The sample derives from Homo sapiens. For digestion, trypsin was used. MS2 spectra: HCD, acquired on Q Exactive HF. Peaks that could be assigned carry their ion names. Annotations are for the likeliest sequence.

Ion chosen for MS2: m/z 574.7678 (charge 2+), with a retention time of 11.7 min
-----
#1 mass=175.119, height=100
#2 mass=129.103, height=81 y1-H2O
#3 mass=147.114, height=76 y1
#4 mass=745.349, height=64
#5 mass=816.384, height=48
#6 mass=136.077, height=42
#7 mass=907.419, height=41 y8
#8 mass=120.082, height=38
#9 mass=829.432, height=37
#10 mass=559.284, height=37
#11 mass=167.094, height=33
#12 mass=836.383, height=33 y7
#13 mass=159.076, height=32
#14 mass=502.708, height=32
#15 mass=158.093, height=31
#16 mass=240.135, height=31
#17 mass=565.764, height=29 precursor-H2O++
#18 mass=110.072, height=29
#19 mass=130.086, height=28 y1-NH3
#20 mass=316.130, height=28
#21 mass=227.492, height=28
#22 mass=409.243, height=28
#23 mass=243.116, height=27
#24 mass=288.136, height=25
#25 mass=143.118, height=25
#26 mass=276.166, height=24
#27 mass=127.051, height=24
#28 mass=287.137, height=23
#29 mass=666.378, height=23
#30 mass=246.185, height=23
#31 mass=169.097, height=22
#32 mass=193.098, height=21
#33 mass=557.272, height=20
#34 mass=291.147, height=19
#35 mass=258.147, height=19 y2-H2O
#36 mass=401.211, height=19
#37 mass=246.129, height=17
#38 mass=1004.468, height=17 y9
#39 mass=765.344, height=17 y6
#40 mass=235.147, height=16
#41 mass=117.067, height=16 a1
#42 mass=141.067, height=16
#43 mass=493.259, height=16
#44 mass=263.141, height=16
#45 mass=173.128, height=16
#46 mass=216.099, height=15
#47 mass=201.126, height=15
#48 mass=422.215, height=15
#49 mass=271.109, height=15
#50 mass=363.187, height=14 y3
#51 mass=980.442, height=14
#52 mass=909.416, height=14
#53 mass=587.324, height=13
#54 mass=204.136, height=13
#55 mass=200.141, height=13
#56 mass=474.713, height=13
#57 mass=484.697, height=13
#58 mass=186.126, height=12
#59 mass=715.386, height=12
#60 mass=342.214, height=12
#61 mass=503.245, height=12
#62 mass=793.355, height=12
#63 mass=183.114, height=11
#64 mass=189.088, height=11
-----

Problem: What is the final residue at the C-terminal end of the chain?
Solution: K, lysine.

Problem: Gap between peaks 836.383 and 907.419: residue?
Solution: A gap of 71.036 fits alanine (A), residue mass 71.037.

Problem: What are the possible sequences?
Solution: [Carbamidomethyl]-SPAAEC[Carbamidomethyl]LSEK [probable, 85%]; another sequence or form [outside chance, 15%]